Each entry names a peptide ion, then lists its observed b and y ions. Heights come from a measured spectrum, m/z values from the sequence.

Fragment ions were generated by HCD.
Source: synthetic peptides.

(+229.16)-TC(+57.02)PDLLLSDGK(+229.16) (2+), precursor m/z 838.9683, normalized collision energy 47
331.218/100 "b1"
376.276/18 "y1"
433.297/85 "y2"
491.249/44 "b2"
548.324/9 "y3"
588.301/2 "b3"
635.356/13 "y4"
703.328/96 "b4"
748.440/8 "y5"
816.412/16 "b5"
861.524/3 "y6"
929.496/6 "b6"
974.608/1 "y7"

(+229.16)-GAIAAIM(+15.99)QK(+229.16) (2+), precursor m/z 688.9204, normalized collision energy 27
358.229/75 "b2"
376.276/50 "y1"
471.313/100 "b3"
504.334/25 "y2"
542.350/75 "b4"
613.387/50 "b5"
651.370/50 "y3"
726.471/50 "b6"
764.454/25 "y4"
835.491/25 "y5"
906.528/50 "y6"

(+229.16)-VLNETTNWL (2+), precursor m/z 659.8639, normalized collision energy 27
132.102/1 "y1"
318.181/27 "y2"
329.239/4 "b1"
432.224/4 "y3"
442.323/4 "b2"
556.366/8 "b3"
685.408/21 "b4"
786.456/31 "b5"
887.504/27 "b6"
1001.547/100 "b7"
1187.626/3 "b8"

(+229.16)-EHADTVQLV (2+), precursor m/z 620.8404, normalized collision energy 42
118.086/8 "y1"
231.170/9 "y2"
341.672/100 "b4 2+"
359.213/20 "b1"
392.195/52 "b5 2+"
441.730/4 "b6 2+"
496.272/37 "b2"
505.759/1 "b7 2+"
567.309/16 "b3"
682.336/44 "b4"
783.383/27 "b5"
882.468/10 "y8"
1010.510/2 "b7"

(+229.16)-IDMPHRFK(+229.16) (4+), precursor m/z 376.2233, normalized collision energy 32
343.254/1 "b1"
376.276/100 "y1"
408.756/3 "y4 2+"
457.282/7 "y5 2+"
458.281/8 "b2"

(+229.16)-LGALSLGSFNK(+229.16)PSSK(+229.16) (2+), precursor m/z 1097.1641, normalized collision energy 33
343.254/31 "b1"
376.276/18 "y1"
400.276/19 "b2"
463.308/14 "y2"
471.313/41 "b3"
584.397/52 "b4"
647.393/100 "y4"
671.429/44 "b5"
705.411/10 "y9 2+"
761.953/5 "y10 2+"
773.971/22 "b11 2+"
784.513/27 "b6"
805.469/13 "y11 2+"
841.534/15 "b7"
862.011/6 "y12 2+"
866.014/10 "b13 2+"
909.530/11 "b14 2+"
926.041/27 "y14 2+"
928.567/14 "b8"
1004.650/22 "y5"
1075.635/12 "b9"
1118.693/19 "y6"
1189.678/12 "b10"
1265.762/13 "y7"
1352.794/13 "y8"
1409.815/41 "y9"
1522.899/13 "y10"
1546.936/31 "b11"
1609.931/17 "y11"
1723.015/6 "y12"

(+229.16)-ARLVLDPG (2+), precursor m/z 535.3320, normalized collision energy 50
173.092/75 "y2"
288.119/7 "y3"
301.207/14 "b1"
335.234/24 "b4 2+"
391.776/16 "b5 2+"
449.290/100 "b6 2+"
457.308/12 "b2"
570.393/7 "b3"
669.461/19 "b4"
782.545/8 "b5"
897.572/8 "b6"

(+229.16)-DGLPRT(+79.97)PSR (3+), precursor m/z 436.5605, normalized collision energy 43
175.119/60 "y1"
180.106/3 "y3 2+"
262.151/7 "y2"
345.197/35 "b1"
359.204/52 "y3"
384.732/17 "b5 2+"
402.219/100 "b2"
515.303/65 "b3"
612.355/3 "b4"